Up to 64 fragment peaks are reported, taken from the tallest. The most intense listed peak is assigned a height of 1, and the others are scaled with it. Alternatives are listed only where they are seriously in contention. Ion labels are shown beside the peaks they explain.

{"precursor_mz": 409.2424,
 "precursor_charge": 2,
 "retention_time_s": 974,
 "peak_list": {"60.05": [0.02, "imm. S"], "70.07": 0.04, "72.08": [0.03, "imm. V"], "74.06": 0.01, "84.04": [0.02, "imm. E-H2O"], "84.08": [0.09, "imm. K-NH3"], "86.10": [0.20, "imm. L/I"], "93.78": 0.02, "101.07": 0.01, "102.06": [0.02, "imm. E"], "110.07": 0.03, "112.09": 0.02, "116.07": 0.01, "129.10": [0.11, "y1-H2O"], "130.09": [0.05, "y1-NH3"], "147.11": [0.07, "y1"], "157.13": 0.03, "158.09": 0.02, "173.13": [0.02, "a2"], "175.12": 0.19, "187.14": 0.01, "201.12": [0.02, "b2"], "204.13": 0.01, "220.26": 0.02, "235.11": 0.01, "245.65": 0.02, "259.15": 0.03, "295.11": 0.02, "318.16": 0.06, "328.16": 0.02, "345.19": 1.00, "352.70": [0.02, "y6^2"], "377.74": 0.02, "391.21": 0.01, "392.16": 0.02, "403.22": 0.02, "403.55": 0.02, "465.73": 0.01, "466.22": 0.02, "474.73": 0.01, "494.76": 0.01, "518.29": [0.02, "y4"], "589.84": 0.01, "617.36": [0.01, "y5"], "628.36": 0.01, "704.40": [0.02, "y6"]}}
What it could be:
1. LSVKENK	95%
Calculated mass: 816.4705 Da | Precursor error: -0.3 ppm | Explained intensity: 29% | Cleavages seen: 4 of 6 | Measured neutral mass: 816.470 Da | Residues the ladder does not order: K4-N6

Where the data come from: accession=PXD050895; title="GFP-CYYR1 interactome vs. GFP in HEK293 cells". Sample organism: Homo sapiens. Experimental condition: strain: HEK293; material: cell lysate; extract: GFP-Trap affinity pull-down. enzyme=trypsin. Setup: Q Exactive HF-X, HCD.